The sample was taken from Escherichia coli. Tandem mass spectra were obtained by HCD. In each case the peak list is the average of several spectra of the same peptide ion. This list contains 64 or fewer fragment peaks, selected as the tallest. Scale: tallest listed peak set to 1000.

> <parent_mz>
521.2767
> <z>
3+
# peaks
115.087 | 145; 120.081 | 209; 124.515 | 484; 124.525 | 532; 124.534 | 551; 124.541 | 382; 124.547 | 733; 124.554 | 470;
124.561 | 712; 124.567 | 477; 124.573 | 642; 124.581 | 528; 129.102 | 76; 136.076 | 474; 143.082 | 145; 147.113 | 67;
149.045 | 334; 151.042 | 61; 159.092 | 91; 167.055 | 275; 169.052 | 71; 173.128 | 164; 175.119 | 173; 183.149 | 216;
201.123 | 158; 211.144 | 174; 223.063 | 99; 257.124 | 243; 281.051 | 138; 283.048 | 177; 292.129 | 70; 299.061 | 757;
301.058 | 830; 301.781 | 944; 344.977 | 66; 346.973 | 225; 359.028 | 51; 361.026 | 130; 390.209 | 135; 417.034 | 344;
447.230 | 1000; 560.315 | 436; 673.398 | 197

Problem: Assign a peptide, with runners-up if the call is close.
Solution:
- AANMPLYQLLGGASR: 0.99

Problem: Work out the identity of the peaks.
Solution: [(447.230, "y5"), (136.076, "Y immonium"), (560.315, "y6"), (257.124, "b3"), (673.398, "y7"), (175.119, "y1"), (143.082, "b2"), (115.087, "a2"), (390.209, "y4")]

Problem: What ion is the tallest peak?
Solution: The peak at m/z 447.230 comes from y5, that is, the last 5 residues (GGASR), charge 1+.